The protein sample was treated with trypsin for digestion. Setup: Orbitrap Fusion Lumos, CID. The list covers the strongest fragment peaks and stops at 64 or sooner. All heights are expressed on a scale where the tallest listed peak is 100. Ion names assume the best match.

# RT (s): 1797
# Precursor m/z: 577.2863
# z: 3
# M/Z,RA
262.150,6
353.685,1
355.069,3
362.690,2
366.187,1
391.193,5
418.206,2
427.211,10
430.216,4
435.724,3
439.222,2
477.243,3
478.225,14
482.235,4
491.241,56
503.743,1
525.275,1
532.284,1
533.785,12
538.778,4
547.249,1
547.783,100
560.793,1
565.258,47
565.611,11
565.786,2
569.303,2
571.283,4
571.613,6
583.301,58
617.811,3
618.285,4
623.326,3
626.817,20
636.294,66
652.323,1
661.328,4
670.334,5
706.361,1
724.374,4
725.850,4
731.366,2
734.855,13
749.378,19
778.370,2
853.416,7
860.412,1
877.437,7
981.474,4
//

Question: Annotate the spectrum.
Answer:
- 262.150: y2 +SR
- 391.193: y3 +E
- 478.225: y4 +S
- 565.258: y5 +S
- 636.294: y6 +A
- 749.378: y7 +L
- 877.437: y8 +Q
- 439.222: y8²⁺
- 503.743: y9²⁺ +E
- 623.326: b5
- 724.374: b6 +T
- 362.690: b6²⁺
- 853.416: b7 +E
- 427.211: b7²⁺
- 981.474: b8 +Q
- 491.241: b8²⁺
- 547.783: b9²⁺ +L
- 583.301: b10²⁺ +A
- 626.817: b11²⁺ +S
- 670.334: b12²⁺ +S
- 734.855: b13²⁺ +E
- 778.370: b14²⁺ +S
- 547.249: y5-H2O
- 618.285: y6-H2O
- 731.366: y7-H2O
- 366.187: y7-H2O²⁺
- 860.412: y8-NH3
- 430.216: y8-H2O²⁺
- 706.361: b6-H2O
- 353.685: b6-H2O²⁺
- 418.206: b7-H2O²⁺
- 482.235: b8-H2O²⁺
- 538.778: b9-H2O²⁺
- 617.811: b11-H2O²⁺
- 661.328: b12-H2O²⁺
- 725.850: b13-H2O²⁺
- 571.283: precursor-H2O³⁺
- 571.613: precursor-NH3³⁺

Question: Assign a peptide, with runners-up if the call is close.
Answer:
1. HRSELTEQLASSESR (99%)

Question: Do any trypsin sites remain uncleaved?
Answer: Cleavage did not occur after R2; the total is 1.

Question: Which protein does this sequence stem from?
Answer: Pericentrin (Pcnt, P48725), residues 674 to 688.

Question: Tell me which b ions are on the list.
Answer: b5, b6, b7, b8, b9, b10, b11, b12, b13 and b14.

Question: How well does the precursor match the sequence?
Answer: -1.2 ppm, based on a calculated m/z of 577.2870.